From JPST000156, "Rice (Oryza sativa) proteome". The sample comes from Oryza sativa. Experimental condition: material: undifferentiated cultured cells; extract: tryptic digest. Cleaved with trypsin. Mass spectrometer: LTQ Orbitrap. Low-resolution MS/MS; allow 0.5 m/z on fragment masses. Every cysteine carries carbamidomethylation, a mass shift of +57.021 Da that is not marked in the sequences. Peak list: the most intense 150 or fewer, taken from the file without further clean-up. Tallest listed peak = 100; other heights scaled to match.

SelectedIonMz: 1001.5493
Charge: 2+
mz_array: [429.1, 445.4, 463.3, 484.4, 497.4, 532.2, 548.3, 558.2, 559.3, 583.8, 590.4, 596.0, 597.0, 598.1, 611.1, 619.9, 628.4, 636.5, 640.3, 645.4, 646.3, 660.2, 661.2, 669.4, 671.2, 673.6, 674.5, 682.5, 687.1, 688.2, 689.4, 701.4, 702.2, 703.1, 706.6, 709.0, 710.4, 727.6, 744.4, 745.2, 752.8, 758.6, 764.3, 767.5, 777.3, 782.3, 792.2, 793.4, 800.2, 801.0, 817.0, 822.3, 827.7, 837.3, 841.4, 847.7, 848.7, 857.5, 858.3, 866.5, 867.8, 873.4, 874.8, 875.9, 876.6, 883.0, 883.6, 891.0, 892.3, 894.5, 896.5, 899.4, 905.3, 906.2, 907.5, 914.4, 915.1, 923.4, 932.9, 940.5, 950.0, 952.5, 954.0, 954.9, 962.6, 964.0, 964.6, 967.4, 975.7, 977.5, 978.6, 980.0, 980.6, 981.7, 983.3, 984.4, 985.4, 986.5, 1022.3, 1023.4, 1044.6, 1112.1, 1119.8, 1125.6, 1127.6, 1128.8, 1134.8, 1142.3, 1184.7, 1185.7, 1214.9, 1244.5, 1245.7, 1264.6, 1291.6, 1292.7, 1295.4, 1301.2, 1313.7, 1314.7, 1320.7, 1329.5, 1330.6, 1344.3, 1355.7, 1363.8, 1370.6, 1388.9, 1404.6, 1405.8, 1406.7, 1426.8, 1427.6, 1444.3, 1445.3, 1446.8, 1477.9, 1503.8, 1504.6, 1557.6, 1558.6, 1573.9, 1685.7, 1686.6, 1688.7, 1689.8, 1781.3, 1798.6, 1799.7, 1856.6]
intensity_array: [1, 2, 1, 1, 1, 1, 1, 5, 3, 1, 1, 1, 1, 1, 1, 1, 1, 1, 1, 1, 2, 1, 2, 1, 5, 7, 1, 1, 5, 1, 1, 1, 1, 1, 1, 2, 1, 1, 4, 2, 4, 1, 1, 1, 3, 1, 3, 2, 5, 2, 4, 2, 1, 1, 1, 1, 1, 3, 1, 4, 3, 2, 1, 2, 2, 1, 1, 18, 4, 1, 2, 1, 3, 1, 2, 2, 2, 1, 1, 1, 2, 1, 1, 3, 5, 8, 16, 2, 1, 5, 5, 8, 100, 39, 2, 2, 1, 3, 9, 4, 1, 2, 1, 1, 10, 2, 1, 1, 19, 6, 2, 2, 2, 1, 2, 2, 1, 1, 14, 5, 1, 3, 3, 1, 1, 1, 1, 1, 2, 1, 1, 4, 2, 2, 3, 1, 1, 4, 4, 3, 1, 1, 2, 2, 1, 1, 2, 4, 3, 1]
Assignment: ITVDFIEGFPPIDLQLGK (confidence 0.99)
Modified residues: none | Formula: C95H148N20O27 | Monoisotopic mass: 2001.0823 Da | Explained intensity: 44% | Cleavages seen: 6 of 17 | Measured neutral mass: 2001.084 Da | Order not fixed by the main ion series: I1-I6, P10-I12, D13-L14, Q15-K18
Fragment matches: 445.4: y4 | 857.5: b8-H2O | 858.3: b8-H2O M+1 | 866.5: y8-NH3 | 962.6: y9-H2O | 980.6: y9 | 981.7: y9 M+1 | 1022.3: b9 | 1023.4: b9 M+1 | 1127.6: y10 | 1128.8: y10 M+1 | 1184.7: y11 | 1185.7: y11 M+1 | 1313.7: y12 | 1314.7: y12 M+1 | 1329.5: b12 | 1330.6: b12 M+1